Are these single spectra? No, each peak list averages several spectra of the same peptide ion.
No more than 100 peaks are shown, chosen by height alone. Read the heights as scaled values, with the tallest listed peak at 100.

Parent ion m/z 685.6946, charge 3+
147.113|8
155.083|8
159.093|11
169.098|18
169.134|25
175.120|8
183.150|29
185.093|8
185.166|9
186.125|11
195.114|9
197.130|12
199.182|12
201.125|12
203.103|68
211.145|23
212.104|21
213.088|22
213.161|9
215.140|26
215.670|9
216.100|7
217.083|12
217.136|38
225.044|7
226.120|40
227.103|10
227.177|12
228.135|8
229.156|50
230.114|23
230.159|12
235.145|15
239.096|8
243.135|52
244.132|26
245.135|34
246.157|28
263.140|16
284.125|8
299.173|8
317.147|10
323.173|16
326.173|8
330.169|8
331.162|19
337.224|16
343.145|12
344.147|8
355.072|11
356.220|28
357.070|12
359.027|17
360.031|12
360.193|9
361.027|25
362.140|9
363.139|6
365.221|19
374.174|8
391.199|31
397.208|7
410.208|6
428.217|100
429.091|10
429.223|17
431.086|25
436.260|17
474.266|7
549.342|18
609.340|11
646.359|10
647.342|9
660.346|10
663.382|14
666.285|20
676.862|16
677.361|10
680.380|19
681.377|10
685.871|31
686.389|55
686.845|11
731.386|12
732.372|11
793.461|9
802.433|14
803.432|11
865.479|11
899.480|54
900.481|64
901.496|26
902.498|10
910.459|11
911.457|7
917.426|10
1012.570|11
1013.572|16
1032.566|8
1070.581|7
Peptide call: LMSAVLN[+0.9840]QQGLPAAWLDAR (90%)
Elemental formula: C91H147N25O27S
Monoisotopic mass: 2054.0619 Da
Explained intensity: 13%
Cleavages seen: 9 of 18
Source protein: Bifunctional aspartokinase/homoserine dehydrogenase 2 (metL, P00562)
Residues: 136-154
Residues the ladder does not order: L1-M2, S3-G10, L16-D17
Peaks accounted for: 159.093 W immonium, 175.120 y1+, 217.136 a2+, 245.135 b2+, 246.157 y2+, 474.266 y4+, 660.346 y5+, 731.386 y6+, 802.433 y7+, 803.432 y7+ iso1, 899.480 y8+, 1012.570 y9+

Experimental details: Sample from Escherichia coli. MS/MS fragmentation: HCD.